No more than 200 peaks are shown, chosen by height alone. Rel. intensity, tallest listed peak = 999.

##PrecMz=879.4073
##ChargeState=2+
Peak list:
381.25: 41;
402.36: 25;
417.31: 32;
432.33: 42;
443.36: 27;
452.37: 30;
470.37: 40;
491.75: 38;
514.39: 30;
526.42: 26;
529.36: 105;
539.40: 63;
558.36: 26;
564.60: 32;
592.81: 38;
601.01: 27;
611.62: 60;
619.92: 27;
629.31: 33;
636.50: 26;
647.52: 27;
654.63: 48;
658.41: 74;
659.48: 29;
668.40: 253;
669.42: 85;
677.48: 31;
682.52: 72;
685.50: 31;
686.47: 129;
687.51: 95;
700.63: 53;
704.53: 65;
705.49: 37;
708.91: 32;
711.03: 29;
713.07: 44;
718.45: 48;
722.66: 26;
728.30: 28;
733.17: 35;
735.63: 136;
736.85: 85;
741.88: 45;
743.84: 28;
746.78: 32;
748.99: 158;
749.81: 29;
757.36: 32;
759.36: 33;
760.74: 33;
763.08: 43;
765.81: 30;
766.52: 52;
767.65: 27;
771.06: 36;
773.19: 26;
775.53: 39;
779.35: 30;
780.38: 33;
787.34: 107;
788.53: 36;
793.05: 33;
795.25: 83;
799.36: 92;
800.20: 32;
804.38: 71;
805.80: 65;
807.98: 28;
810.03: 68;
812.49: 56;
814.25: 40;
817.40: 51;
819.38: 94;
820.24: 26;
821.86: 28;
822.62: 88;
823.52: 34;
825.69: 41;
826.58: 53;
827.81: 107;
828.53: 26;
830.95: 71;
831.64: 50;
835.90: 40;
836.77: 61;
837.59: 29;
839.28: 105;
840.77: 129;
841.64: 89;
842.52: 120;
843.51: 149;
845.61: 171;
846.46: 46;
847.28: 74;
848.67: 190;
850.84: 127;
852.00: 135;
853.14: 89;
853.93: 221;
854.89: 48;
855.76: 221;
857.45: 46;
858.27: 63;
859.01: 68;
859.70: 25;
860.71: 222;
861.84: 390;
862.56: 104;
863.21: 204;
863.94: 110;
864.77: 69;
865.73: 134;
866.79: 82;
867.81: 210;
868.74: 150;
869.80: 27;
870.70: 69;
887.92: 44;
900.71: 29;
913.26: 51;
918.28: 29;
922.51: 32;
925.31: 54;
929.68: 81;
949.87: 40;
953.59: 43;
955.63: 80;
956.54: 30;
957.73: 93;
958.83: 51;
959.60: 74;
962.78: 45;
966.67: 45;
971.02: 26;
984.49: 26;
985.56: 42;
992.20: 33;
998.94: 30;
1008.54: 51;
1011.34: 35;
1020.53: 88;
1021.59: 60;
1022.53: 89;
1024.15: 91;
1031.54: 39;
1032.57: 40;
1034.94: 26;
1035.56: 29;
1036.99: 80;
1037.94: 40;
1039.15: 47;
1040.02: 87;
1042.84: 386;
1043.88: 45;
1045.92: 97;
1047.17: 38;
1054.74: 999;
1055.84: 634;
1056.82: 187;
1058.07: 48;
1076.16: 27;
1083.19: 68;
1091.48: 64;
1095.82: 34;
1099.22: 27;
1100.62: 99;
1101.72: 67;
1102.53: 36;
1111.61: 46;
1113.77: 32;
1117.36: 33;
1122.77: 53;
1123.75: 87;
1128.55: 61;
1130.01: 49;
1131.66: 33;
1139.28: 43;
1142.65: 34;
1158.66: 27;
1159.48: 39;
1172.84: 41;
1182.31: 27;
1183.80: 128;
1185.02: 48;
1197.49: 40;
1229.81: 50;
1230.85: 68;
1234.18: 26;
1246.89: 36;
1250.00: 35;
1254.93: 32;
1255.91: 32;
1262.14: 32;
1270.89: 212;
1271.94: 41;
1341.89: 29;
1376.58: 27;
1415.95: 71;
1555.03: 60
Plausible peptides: {"EDATASEPGLEEPVEGK": "99%"}
Modifications: none | Monoisotopic mass: 1756.8003 Da | Backbone bonds with an ion: 10 of 16 | Source protein: Uncharacterized protein (SELMODRAFT_443333, D8S0I6) | Observed mass: 1756.800 Da
Explained peaks:
mz,ion
1054.74,y10
1055.84,y10 iso1
1270.89,y12
686.47,b7-H2O
1183.80,y11
787.34,y7
529.36,y5
1100.62,b11
957.73,y9
658.41,y6
1101.72,b11 iso1
704.53,b7
958.83,y9 iso1
953.59,b10-H2O
432.33,y4
1271.94,y12 iso1
705.49,b7 iso1
788.53,y7 iso1
417.31,b4
659.48,y6 iso1
1341.89,y13
900.71,y8

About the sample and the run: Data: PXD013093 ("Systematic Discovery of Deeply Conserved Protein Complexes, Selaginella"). Sample organism: Selaginella moellendorffii. Experimental condition: run type: fraction series; material: green tissue; extract: native protein extract, size exclusion chromatography; fraction: SEC fraction 06. Enzyme used for proteolysis: trypsin. MS used: Orbitrap Fusion Lumos. Fragment m/z values are accurate only to about 0.5.